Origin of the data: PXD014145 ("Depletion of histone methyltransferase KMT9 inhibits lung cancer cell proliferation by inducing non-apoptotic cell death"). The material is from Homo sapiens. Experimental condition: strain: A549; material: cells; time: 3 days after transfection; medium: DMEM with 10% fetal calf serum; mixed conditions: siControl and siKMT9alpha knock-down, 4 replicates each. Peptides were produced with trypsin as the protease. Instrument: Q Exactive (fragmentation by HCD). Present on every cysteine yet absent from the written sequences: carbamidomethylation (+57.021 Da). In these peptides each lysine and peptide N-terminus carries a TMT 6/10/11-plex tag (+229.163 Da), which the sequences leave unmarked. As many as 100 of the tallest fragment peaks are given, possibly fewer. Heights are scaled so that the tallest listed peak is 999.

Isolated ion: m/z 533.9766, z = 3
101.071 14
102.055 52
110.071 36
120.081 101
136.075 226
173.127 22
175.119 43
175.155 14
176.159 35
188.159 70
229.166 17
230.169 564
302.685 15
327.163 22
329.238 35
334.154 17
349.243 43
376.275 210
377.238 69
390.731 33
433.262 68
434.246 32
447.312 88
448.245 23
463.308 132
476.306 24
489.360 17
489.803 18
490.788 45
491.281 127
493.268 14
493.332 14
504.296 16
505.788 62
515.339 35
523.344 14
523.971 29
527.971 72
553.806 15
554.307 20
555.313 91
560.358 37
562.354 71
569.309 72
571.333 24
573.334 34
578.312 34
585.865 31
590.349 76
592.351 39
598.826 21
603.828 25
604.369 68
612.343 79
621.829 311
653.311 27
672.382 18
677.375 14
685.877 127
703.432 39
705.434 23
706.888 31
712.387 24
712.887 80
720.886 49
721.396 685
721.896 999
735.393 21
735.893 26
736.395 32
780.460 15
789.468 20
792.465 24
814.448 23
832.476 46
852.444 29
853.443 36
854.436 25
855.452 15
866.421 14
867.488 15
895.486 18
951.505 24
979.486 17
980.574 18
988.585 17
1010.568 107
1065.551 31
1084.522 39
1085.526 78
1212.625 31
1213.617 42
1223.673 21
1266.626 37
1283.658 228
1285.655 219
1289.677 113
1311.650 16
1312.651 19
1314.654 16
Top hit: unknown
Measured neutral mass: 1598.908 Da